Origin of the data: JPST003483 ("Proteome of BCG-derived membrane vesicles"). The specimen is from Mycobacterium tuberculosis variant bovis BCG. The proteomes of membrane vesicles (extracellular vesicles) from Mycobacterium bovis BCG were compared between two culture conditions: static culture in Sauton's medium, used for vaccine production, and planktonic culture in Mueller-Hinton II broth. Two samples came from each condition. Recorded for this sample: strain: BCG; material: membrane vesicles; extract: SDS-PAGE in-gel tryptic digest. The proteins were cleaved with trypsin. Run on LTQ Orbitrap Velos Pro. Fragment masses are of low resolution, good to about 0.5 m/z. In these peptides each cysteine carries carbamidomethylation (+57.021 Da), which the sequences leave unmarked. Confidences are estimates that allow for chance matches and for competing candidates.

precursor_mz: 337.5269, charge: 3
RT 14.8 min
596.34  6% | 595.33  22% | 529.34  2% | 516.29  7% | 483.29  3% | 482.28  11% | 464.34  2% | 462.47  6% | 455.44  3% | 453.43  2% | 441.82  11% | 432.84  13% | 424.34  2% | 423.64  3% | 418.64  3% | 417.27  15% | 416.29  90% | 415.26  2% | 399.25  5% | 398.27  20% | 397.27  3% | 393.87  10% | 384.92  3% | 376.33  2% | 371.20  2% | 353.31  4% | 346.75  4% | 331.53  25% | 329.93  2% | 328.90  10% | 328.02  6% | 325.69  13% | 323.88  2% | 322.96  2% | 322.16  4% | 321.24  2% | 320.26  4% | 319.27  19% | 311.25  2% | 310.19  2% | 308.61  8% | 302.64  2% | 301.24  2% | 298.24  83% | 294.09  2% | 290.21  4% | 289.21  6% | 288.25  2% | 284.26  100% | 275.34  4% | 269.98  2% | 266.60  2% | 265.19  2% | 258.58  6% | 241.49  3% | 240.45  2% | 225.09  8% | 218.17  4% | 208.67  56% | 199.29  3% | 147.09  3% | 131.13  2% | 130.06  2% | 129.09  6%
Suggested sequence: SHKEIPTAK
Estimated confidence: 99%
Close rivals: none in contention
Elemental formula: C44H75N13O14; Monoisotopic mass: 1009.5556 Da; Cleavages seen: 7 of 8; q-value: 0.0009; Protein match: Dihydrolipoyllysine-residue acyltransferase component of branched-chain alpha-ketoacid dehydrogenase complex (bkdC, O06159); Taxon: Mycobacterium tuberculosis; Neutral mass: 1009.559 Da; Specificity: one end was not made by the enzyme
Peak labels: 129.09 -> y1-H2O, 147.09 -> y1, 208.67 -> y4++, 218.17 -> y2, 225.09 -> b2, 298.24 -> b5++, 301.24 -> y3-H2O, 319.27 -> y3, 331.53 -> parent-H2O+++, 346.75 -> b6++, 353.31 -> b3, 393.87 -> y7++, 397.27 -> b7++, 398.27 -> y4-H2O, 416.29 -> y4, 417.27 -> y4 M+1, 432.84 -> b8++, 482.28 -> b4, 483.29 -> b4 M+1, 529.34 -> y5, 595.33 -> b5, 596.34 -> b5 M+1